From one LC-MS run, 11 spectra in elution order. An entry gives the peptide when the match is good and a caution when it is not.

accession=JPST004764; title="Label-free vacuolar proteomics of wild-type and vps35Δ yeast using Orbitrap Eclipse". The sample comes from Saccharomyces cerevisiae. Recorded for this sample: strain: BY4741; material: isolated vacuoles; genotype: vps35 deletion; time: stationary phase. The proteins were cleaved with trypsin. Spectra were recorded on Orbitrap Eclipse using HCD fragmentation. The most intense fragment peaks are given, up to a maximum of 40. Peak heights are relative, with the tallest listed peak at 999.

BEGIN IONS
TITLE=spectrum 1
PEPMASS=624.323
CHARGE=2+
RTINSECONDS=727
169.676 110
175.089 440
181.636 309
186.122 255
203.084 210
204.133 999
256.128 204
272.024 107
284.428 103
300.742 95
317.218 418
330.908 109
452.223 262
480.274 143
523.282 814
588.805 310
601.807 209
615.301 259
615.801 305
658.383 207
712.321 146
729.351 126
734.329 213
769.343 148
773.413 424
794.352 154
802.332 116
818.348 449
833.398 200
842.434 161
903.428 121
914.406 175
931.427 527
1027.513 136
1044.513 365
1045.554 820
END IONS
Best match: AMSK[+57.0215]DNNLLGK (likely)
Peaks accounted for:
175.09 a2
186.12 y2-H2O
203.08 b2
204.13 y2
317.22 y3
523.28 y9²⁺
588.81 y10²⁺
658.38 y6
773.41 y7
818.35 b7
903.43 a8
914.41 b8-NH3
931.43 b8
1044.51 b9
1045.55 y9

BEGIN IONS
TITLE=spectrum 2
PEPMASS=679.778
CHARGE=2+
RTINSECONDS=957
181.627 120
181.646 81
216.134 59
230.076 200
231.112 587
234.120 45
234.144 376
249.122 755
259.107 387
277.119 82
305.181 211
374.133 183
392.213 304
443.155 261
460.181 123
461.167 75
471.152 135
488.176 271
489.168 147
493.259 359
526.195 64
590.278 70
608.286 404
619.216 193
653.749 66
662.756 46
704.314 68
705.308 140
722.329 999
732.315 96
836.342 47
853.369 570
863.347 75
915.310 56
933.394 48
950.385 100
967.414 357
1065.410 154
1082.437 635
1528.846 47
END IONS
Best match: EFDNMNDTSASK (near certain)
Mods: none; Calculated mass: 1357.5456 Da; Intensity explained: 77%; From protein: Reticulon-like protein 2 (RTN2, Q12443); Residues: 248-259; Cleavage: one end was not made by the enzyme; Order not shown by the fragments: E1-F2, S11-K12
Peaks accounted for:
216.13 y2-H2O
230.08 DN internal
234.14 y2
249.12 a2
259.11 b2-H2O
277.12 b2
305.18 y3
374.13 b3-H2O
392.21 y4
488.18 b4-H2O
493.26 y5
590.28 y6-H2O
608.29 y6
619.22 b5-H2O
704.31 y7-H2O
705.31 y7-NH3
722.33 y7
836.34 y8-NH3
853.37 y8
950.39 y9-NH3
967.41 y9
1065.41 y10-NH3
1082.44 y10

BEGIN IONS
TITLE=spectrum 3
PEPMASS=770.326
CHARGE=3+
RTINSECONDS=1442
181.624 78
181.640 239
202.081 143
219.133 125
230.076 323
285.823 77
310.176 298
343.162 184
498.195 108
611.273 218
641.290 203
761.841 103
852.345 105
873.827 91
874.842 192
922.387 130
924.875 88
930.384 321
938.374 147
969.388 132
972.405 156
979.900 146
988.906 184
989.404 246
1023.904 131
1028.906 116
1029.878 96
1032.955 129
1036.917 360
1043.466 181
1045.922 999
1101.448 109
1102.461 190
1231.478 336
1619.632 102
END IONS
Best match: NDIENKEEEYDETHETNIS (very likely)
Mods: none; Calculated mass: 2307.9615 Da; Intensity explained: 45%; From protein: Nucleoporin NUP60 (NUP60, P39705); Residues: 100-118; Cleavage: one end was not made by the enzyme; Order not shown by the fragments: N1-D2, E4-E15
Peaks accounted for:
202.08 a2
219.13 y2
230.08 b2
343.16 b3
938.37 b15²⁺
979.90 b16-H2O²⁺
988.91 b16²⁺
989.40 b16²⁺ isotope
1036.92 b17-H2O²⁺
1045.92 b17²⁺
1102.46 b18²⁺

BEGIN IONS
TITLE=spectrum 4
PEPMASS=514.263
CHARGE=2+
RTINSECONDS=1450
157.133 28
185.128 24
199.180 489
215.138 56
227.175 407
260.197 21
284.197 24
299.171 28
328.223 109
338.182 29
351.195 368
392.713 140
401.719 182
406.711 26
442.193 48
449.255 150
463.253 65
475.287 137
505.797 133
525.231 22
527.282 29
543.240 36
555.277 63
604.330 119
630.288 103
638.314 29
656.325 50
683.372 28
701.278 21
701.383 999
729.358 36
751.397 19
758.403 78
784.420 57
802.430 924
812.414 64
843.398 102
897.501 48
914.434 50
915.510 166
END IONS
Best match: LANVYEYR (likely)
Peaks accounted for:
157.13 a2
185.13 b2
299.17 b3
338.18 y2
630.29 y4
729.36 y5
843.40 y6
914.43 y7

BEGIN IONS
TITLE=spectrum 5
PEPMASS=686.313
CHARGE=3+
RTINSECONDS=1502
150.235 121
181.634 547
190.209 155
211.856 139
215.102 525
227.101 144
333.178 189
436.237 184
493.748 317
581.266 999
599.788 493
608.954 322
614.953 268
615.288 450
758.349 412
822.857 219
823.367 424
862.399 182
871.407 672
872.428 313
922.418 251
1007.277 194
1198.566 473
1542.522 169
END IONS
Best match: VDTPEDTTPDN[+0.9840]GRLPDADK (very likely)
Mods: deamidation on N11; Calculated mass: 2055.9233 Da; Intensity explained: 68%; From protein: Cytochrome c peroxidase, mitochondrial (CCP1, P00431); Residues: 198-216; Order not shown by the fragments: V1-D2, D6-T8, P9-D10, G12-D16, A17-K19
Peaks accounted for:
215.10 b2
227.10 PE internal
333.18 y3
436.24 y8²⁺
493.75 y9²⁺
581.27 y16³⁺
599.79 y11²⁺
614.95 y17³⁺
615.29 y17³⁺ isotope
758.35 y14²⁺
822.86 y15²⁺
862.40 y16-H2O²⁺
871.41 y16²⁺
1198.57 y11

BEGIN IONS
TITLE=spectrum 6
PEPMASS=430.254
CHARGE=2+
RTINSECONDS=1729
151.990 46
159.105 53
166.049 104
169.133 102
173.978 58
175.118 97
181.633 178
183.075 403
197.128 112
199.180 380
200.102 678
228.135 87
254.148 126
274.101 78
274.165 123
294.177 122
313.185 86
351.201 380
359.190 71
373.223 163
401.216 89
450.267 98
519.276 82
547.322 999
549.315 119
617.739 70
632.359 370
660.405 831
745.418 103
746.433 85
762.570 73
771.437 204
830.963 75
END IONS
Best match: AQLPVGFK (near certain)
Mods: none; Calculated mass: 858.4963 Da; Intensity explained: 66%; From protein: Ubiquitin carboxyl-terminal hydrolase 6 (UBP6, P43593); Residues: 105-112; Cleavage: one end was not made by the enzyme; Order not shown by the fragments: A1-Q2, F7-K8
Peaks accounted for:
169.13 PV-CO internal
183.08 b2-NH3
197.13 PV internal
200.10 b2
254.15 PVG internal
274.17 y5²⁺
294.18 y2
313.19 b3
351.20 y3
401.22 PVGF internal
450.27 y4
547.32 y5
660.41 y6
771.44 y7-NH3

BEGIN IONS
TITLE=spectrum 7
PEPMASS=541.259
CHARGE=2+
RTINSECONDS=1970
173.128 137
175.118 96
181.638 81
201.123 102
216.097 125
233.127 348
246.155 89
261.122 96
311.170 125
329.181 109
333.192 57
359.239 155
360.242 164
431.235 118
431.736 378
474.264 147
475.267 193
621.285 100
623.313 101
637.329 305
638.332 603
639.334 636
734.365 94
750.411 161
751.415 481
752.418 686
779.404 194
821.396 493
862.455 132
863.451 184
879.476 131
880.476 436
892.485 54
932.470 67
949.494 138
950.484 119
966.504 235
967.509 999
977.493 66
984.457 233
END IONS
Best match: PYSLGC[+57.0215]AWK (very likely)
Mods: carbamidomethylation on C6; Calculated mass: 1080.5063 Da; Intensity explained: 15%; From protein: Pleiotropic ABC efflux transporter of multiple drugs (PDR5, P33302); Residues: 124-132; Order not shown by the fragments: G5-A7, W8-K9
Peaks accounted for:
233.13 a2
261.12 b2
333.19 y2
621.29 y5
734.37 y6
821.40 y7
984.46 y8

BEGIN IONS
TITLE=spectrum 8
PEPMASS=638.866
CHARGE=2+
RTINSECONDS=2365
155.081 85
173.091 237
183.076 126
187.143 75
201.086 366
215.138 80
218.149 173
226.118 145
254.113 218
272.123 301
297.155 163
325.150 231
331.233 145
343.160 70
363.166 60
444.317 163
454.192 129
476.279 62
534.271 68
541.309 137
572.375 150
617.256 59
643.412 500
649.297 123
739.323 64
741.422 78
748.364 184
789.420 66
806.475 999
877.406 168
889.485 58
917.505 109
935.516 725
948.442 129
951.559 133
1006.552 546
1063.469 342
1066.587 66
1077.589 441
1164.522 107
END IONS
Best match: IPDPITVPAPTR (likely)
Peaks accounted for:
476.28 y9²⁺
541.31 y5
741.42 y7
951.56 y9
1066.59 y10

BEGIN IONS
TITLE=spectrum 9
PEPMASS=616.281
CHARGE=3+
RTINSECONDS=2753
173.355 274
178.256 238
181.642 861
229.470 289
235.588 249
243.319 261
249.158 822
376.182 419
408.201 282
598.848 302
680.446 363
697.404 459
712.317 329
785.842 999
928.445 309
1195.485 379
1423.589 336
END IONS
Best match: LYFDNEHFELYNDK (very likely)
Mods: none; Calculated mass: 1845.8210 Da; Intensity explained: 50%; From protein: Vacuolar transporter chaperone complex subunit 2 (VTC2, P43585); Residues: 281-294; Cleavage: one end was not made by the enzyme; Order not shown by the fragments: L1-Y2, D4-H7, F8-E9, L10-Y11, N12-K14
Peaks accounted for:
249.16 a2
376.18 y3
712.32 y11²⁺
785.84 y12²⁺
928.45 y7
1195.49 b9
1423.59 y11

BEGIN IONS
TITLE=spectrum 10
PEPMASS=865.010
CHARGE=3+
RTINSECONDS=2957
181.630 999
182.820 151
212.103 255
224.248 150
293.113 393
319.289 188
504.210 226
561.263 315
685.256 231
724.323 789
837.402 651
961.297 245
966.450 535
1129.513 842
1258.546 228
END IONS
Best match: M[+15.9949]DYDMMASPNYEYEIYDANNK (toss-up); alternatively MDYDMM[+15.9949]ASPNYEYEIYDANNK (long shot); alternatively MDYDM[+15.9949]MASPNYEYEIYDANNK (long shot)
The fragments leave the site open.
From protein: Aminopeptidase Y (APE3, P37302); Residues: 384-404
Peaks accounted for under the best match:
212.10 PN internal
293.11 YE internal
504.21 PNYE internal
561.26 y5
724.32 y6
837.40 y7
961.30 b8
966.45 y8
1129.51 y9
1258.55 y10

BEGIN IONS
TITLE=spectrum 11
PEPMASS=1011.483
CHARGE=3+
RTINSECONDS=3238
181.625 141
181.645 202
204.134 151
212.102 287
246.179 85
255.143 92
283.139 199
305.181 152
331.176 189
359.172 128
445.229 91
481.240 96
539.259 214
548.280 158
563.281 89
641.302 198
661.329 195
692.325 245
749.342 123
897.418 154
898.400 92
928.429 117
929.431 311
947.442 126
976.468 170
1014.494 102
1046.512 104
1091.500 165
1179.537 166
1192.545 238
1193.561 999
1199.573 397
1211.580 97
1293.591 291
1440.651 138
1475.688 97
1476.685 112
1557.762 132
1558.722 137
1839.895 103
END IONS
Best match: LYQAGGAPGGAAGGAPGGFPGGAPPAPEAEGPTVE (toss-up)
Peaks accounted for:
212.10 PGG internal
283.14 GGAP internal
359.17 PGGF internal
445.23 y4
563.28 PPAPEA internal
661.33 b7
928.43 y9
1014.49 b12
1193.56 y12
1199.57 b15
1475.69 y16
1476.69 y16 isotope
1557.76 b19
1839.90 b23